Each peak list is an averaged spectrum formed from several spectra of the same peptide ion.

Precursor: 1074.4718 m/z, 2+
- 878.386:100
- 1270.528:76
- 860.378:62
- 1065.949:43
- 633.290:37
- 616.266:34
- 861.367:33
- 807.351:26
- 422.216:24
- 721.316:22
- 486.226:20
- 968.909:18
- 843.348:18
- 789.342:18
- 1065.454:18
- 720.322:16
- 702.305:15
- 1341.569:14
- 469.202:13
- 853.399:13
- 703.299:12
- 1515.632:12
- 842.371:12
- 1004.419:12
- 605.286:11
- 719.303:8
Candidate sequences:
1) AAAASNFSSAPSDEDSAFSTSK [probable]
Modifications: none | Molecular formula: C89H134N24O38 | Calculated monoisotopic mass: 2146.9291 Da | Order not shown by the fragments: A1-N6, P11-E14, D15-F18, S19-K22
Assignments: y4+ (422.216), y8+ (842.371), y12+ (1270.528), y13+ (1341.569), y15+ (1515.632), b6+ (486.226), b7+ (633.290), b8+ (720.322), b9+ (807.351), b10+ (878.386), b6-NH3+ (469.202), b7-NH3+ (616.266), b8-H2O+ (702.305), b8-NH3+ (703.299), b9-H2O+ (789.342), b10-H2O+ (860.378), b10-NH3+ (861.367), parent-H2O++ (1065.454), parent-NH3++ (1065.949)

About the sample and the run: Sample source (organism): Zea mays. MS/MS fragmentation: CID.